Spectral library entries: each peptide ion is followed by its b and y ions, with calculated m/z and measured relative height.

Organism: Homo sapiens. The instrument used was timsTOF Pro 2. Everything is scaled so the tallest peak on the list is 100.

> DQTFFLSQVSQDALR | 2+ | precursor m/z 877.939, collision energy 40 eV
244.093 96 b2
288.203 44 y2
345.140 100 b3
359.240 18 y3
474.267 60 y4
492.209 84 b4
602.326 51 y5
639.277 18 b5
689.358 19 y6
752.361 19 b6
788.426 63 y7
916.485 58 y8
967.452 23 b8
1003.517 37 y9
1263.669 51 y11

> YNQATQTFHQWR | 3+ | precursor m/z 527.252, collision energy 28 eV
361.198 11 y2
489.257 34 y3
552.273 73 y8++
587.791 100 y9++
626.316 28 y4
651.821 48 y10++
703.318 37 b11++
708.842 55 y11++
773.384 31 y5
874.432 48 y6
1002.490 35 y7

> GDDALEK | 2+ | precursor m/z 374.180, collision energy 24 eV
276.155 47 y2
288.083 39 b3
359.120 29 b4
389.239 54 y3
460.277 60 y4
575.304 100 y5
690.330 26 y6

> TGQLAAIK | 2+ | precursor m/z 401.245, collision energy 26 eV
260.197 39 y2
287.135 73 b3
331.234 25 y3
402.271 78 y4
471.256 35 b5
515.355 100 y5
542.293 44 b6
643.414 12 y6
700.435 31 y7

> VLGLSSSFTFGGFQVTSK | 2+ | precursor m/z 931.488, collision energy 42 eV
234.145 57 y2
270.181 100 b3
335.193 37 y3
383.265 53 b4
434.261 38 y4
470.297 29 b5
562.320 47 y5
644.361 31 b7
766.409 13 y7
823.431 51 y8
970.499 40 y9
1039.546 11 b10
1071.547 65 y10
1218.615 11 y11
1305.647 29 y12
1649.817 38 y16